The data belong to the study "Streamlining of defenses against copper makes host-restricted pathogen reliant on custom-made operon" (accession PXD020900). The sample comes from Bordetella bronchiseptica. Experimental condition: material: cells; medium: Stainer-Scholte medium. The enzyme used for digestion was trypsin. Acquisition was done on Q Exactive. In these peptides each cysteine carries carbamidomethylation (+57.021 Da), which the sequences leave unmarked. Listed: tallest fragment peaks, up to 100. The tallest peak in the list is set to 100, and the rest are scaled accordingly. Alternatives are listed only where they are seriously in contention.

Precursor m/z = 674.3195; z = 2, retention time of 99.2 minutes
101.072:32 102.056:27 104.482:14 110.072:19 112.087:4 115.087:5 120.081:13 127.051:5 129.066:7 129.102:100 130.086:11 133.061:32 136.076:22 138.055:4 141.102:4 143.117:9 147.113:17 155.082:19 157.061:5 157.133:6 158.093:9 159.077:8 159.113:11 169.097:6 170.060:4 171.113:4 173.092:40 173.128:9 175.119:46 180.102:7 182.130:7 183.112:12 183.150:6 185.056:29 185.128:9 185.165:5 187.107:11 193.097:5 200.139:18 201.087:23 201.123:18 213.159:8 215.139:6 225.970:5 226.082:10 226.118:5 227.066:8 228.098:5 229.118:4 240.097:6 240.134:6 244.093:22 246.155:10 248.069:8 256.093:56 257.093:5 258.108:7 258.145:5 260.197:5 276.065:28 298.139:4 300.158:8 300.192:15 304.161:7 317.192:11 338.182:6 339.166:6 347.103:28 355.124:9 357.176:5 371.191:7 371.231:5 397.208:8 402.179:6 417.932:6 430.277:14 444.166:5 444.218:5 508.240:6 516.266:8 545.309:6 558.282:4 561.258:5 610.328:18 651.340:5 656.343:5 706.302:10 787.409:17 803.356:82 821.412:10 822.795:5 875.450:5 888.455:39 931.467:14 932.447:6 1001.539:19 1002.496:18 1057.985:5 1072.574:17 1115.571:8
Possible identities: {"DCALTNQDLAAR": "firm, 99%"}
Chemical formula: C53H90N18O21S
Monoisotopic mass: 1346.6249 Da
Matched intensity: 22%
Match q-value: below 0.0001
Protein: AsnC-family transcriptional regulator (BB4803, A0A0H3LRM1)
Protein positions: 25-36
Neutral mass: 1346.624 Da
Fragment matches: 101.072 is Q immonium; 112.087 is R-NH3 immonium; 158.093 is y1-NH3; 175.119 is y1; 246.155 is y2; 248.069 is a2; 276.065 is b2; 317.192 is y3; 347.103 is b3; 430.277 is y4; 545.309 is y5; 656.343 is y6-NH3; 787.409 is y7; 888.455 is y8; 1001.539 is y9; 1072.574 is y10